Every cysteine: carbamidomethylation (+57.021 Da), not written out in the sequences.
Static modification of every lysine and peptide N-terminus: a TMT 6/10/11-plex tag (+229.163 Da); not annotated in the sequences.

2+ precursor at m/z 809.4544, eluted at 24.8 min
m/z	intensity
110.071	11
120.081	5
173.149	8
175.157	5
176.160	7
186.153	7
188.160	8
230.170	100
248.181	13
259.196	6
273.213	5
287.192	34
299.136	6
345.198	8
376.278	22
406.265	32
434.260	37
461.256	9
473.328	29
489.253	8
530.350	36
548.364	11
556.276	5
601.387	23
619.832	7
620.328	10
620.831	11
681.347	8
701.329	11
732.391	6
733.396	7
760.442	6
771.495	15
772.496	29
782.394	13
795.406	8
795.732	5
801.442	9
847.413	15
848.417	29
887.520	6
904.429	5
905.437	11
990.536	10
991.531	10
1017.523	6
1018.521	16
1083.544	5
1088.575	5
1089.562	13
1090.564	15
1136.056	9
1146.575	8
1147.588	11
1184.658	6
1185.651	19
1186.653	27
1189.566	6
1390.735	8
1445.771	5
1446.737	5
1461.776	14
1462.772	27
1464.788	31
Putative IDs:
#1 GFP[Oxidation]GQDGLAGPK	moderate, 70%
Precursor neutral mass: 1616.894 Da
Peaks accounted for: Imm-F 120.081, tag ion 230.170, a1 259.196, b1 287.192, int. P[Oxidation]GQ 299.136, y1 376.278, a2 406.265, b2 434.260, y2 473.328, y3 530.350, y4 601.387, b5 732.391, y6 771.495, b6 847.413, b7 904.429, b8 1017.523, y10 1184.658

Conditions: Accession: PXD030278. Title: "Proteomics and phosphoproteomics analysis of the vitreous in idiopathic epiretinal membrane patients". Organism(s): Homo sapiens. Sample details: material: vitreous humor. The protease used was trypsin. Instrument: Orbitrap Exploris 480 (fragmentation by HCD).